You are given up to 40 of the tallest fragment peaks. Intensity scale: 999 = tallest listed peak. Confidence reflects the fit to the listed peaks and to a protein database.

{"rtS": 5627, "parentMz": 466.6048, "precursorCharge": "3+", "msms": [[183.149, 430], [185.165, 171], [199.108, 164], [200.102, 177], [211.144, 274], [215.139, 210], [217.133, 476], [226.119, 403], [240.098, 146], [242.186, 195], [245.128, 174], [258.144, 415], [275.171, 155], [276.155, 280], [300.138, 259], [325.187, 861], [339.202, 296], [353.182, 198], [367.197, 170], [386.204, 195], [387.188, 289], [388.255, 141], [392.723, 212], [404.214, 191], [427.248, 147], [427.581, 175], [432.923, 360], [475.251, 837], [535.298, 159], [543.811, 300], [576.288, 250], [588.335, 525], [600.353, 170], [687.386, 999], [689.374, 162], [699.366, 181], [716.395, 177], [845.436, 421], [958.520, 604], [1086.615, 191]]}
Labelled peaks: 276.155 = y2, 404.214 = y3, 475.251 = y4, 588.335 = y5, 716.395 = y6, 845.436 = y7, 958.520 = y8, 1086.615 = y9, 543.811 = y9^2, 600.353 = y10^2, 432.923 = y11^3, 199.108 = b2, 258.144 = y2-H2O, 386.204 = y3-H2O, 387.188 = y3-NH3, 699.366 = y6-NH3, 535.298 = y9-NH3^2, 183.149 = int. PL-CO, 200.102 = int. AQ, 211.144 = int. PL, 242.186 = int. LK
Top candidate: TPLKIEQLAQEK
Probability: 99%
Also possible: none
Modified residues: none
Chemical formula: C62H108N16O20
Calculated monoisotopic mass: 1396.7926 Da
Error: -0.0 ppm
Matched intensity: 54%
Backbone bonds with an ion: 10 of 11
Protein: Pyruvate, phosphate dikinase (ppd, Q8KBV0)
Protein positions: 309-320
Observed mass: 1396.793 Da

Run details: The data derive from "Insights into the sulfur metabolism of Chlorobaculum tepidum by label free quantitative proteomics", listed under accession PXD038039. The origin of the sample is Chlorobaculum tepidum TLS. Sample details: material: whole cell lysate; time: 20 hours post incubation. Enzyme used for proteolysis: trypsin. Fragmentation: HCD.